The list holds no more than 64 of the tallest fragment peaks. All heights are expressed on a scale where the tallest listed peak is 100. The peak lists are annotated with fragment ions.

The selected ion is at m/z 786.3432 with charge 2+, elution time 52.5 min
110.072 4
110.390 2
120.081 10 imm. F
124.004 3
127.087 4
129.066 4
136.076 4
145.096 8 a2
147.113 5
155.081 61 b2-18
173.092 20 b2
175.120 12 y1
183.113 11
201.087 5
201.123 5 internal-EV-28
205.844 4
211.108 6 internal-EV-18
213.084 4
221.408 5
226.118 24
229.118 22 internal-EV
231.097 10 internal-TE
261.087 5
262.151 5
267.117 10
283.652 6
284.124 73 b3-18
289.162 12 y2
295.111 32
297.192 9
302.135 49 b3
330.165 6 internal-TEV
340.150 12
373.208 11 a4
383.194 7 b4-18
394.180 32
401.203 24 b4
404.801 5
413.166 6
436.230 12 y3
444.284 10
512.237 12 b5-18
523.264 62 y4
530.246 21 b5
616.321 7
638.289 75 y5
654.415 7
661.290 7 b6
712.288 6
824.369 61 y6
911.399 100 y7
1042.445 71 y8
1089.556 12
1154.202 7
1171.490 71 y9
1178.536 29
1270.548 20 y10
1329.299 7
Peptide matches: {"ATEVEMSWDSFNR": "99%"}
Modified residues: none
Molecular formula: C67H98N18O24S
Calculated mass: 1570.6722 Da
Mass error: -0.2 ppm
Backbone bonds with an ion: 11 of 12
Protein match: Advillin (AVIL, O75366)
Observed mass: 1570.672 Da

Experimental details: Organism: Homo sapiens. Enzymatic digestion was performed using trypsin. Precursor fragmentation: HCD.